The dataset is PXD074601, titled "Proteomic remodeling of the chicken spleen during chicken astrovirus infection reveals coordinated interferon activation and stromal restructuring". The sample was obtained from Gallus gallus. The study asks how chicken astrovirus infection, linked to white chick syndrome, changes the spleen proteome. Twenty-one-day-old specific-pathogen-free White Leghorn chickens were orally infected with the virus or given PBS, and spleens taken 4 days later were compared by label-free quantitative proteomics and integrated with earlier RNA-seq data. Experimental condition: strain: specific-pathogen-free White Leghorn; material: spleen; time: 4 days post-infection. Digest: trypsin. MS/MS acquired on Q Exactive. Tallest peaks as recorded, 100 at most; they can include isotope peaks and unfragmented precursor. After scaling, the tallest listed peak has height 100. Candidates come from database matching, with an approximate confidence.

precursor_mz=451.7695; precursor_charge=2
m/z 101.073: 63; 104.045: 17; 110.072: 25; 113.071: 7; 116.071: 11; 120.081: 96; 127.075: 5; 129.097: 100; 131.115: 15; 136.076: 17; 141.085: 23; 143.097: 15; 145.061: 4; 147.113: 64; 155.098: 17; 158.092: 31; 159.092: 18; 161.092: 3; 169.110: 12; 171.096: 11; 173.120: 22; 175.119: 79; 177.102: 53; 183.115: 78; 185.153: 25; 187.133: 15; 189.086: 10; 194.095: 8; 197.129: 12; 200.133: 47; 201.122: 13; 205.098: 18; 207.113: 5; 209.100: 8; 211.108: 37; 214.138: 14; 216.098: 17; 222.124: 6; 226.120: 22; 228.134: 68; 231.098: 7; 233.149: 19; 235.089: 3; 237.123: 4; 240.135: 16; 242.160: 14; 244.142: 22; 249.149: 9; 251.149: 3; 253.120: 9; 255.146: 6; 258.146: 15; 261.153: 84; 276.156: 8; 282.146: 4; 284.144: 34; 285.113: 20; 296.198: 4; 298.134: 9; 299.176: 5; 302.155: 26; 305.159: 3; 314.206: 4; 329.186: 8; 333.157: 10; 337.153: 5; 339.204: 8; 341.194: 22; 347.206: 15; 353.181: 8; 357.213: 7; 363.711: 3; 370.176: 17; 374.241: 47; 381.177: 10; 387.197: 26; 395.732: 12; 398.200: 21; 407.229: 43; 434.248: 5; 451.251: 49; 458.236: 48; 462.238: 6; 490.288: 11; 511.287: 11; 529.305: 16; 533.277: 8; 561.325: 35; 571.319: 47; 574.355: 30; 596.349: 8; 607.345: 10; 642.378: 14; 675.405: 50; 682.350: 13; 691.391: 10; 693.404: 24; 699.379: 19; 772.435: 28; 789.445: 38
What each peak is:
147.113,y(1)
261.153,y(2)
374.241,y(3)
574.355,y(5)
675.405,y(6)
789.445,y(7)
228.134,b(2)
329.186,b(3)
529.305,b(5)
642.378,b(6)
357.213,y(3)-NH3
211.108,b(2)-NH3
398.200,b(4)-H2O
511.287,b(5)-H2O
296.198,internal SIL-H2O
314.206,internal SIL
Rank 1: LNTSILNK
Estimated probability: 99%
PTMs: none; Elemental formula: C39H71N11O13; Cleavages seen: 6 of 7; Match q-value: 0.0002; Precursor neutral mass: 901.524 Da; Order not fixed by the main ion series: S4-I5
Likely interfering peptide: GFQIAPDR (2+), giving y(1) 175.119, b(2) 205.098, b(3) 333.157, y(3) 387.197, y(4) 458.236, y(5) 571.319, y(6) 699.379